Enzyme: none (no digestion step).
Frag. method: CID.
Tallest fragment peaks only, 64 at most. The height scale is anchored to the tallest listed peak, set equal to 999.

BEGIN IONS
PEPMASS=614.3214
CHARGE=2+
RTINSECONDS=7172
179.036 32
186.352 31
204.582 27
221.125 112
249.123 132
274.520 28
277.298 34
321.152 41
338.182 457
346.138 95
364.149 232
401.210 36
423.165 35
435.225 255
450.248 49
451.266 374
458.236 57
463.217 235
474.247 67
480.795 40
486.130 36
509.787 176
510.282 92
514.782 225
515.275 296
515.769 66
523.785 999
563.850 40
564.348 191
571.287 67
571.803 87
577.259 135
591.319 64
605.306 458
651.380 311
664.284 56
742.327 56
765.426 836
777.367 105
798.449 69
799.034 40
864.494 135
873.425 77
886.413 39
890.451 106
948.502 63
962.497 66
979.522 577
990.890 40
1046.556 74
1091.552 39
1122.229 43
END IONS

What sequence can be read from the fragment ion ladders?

Neutral mass 1226.628 Da (precursor m/z 614.3214, 2+).

y ions read from the C-terminal end; the starting point is water plus a proton (19.018):
y2 338.182: +319.164 = a gap that may be R + Y (this step gives no order)
y3 451.266: +113.084 = L/I
y4 564.348: +113.082 = L/I
y5 651.380: +87.032 = S
y6 765.426: +114.046 = N
y7 864.494: +99.068 = V
y8 979.522: +115.028 = D
Remainder from the last y ion to MH+: 248.11 = a gap that may be F + T (this step gives no order)

b-ion ladder, read starting at the N-terminus, from a single proton (1.007):
b2 249.123: +248.116 = a gap that may be F + T (this step gives no order)
b3 364.149: +115.026 = D
b4 463.217: +99.068 = V
b5 577.259: +114.042 = N
b6 664.284: +87.025 = S
b7 777.367: +113.083 = L/I
b8 890.451: +113.084 = L/I
b9 1046.556: +156.105 = R
Subtract the last b ion from the whole peptide (MH+, less water): 163.07 = Y

Putting the steps together: <gap 248.116>DVNSLLRY. This is not a full sequence. L is written for L/I.

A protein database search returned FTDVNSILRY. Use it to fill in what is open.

Gap 248.116 -> FT (248.116)
Calculated mass 1226.630 Da; observed 1226.628 Da.

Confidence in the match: firm, 99%
Fragment assignments:
b9++: 523.785
y6: 765.426
y8: 979.522
p-H2O++: 605.306
y2: 338.182
y3: 451.266
y5: 651.380
b9-NH3++: 515.275
a4: 435.225
b4: 463.217
b3: 364.149
b9-H2O++: 514.782
y4: 564.348
y7: 864.494
b5: 577.259
b2: 249.123
a2: 221.125
b8: 890.451
b7: 777.367
b3-H2O: 346.138
b8-NH3: 873.425
b9: 1046.556
y8-NH3: 962.497
b6: 664.284
y2-NH3: 321.152